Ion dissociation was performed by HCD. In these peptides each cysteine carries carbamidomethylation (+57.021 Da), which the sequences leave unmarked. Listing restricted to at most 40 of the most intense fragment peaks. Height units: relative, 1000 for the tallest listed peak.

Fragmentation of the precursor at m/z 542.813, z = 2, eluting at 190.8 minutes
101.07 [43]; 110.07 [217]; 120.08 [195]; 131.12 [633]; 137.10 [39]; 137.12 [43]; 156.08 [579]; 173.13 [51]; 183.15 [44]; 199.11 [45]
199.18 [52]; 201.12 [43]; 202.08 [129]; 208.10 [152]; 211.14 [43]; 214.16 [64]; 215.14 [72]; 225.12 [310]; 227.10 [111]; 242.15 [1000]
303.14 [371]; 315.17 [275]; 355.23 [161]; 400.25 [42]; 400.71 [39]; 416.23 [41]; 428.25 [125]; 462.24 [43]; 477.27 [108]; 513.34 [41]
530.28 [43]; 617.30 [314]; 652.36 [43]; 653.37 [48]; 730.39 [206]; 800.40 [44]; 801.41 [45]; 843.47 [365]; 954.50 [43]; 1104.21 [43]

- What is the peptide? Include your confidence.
  LQLLSNLFH (confidence 99%)

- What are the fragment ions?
  101.07 (Imm-Q); 110.07 (Imm-H); 120.08 (Imm-F); 156.08 (y1+); 173.13 (int(LS-CO)); 201.12 (int(LS)); 202.08 (int(SN)); 214.16 (a2+); 225.12 (b2-NH3+); 242.15 (b2+); 303.14 (y2+); 315.17 (int(LSN)); 355.23 (b3+); 416.23 (y3+); 428.25 (int(LLSN)); 477.27 (y8-H2O++); 530.28 (y4+); 617.30 (y5+); 652.36 (b6-NH3+); 730.39 (y6+); 843.47 (y7+); 954.50 (y8-NH3+)

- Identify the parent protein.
  Eukaryotic translation initiation factor 3 subunit M (EIF3M, Q7L2H7), residues 103 to 111.